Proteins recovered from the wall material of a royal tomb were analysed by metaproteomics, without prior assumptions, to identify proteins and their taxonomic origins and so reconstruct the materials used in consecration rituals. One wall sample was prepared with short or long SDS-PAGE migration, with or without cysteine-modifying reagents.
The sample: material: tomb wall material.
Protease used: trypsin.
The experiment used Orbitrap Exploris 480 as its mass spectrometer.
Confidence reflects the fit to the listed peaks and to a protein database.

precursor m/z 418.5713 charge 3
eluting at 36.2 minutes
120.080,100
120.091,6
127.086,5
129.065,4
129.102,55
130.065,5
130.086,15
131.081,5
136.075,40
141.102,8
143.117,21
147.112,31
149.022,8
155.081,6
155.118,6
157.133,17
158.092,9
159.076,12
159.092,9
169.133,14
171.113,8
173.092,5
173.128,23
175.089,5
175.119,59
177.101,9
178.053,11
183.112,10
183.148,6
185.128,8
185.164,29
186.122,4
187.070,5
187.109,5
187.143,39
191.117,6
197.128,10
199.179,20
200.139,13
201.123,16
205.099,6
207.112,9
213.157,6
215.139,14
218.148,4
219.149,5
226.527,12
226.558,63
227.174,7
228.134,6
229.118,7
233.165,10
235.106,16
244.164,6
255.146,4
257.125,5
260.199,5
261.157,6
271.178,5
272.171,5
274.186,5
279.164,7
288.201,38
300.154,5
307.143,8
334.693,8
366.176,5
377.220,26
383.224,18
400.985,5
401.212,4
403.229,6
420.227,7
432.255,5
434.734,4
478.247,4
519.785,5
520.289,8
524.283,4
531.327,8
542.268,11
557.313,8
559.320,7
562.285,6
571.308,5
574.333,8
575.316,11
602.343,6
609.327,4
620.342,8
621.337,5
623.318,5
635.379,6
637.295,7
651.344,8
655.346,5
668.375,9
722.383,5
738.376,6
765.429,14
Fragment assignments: immonium F 120.08, y1-NH3+ 158.09, y1+ 175.12, a2+ 199.18, b2+ 227.17, y2-NH3+ 271.18, y2+ 288.20, y5++ 334.69, y6++ 383.22, y3+ 403.23, y4+ 531.33, y9-NH3++ 562.29, y5-NH3+ 651.34, y5+ 668.38, y6+ 765.43
Putative IDs:
1) ILDFPHKDLR: near certain
Molecular formula: C58H92N16O15
Monoisotopic mass: 1252.6928 Da
Mass error: -0.6 ppm
Explained intensity: 26%
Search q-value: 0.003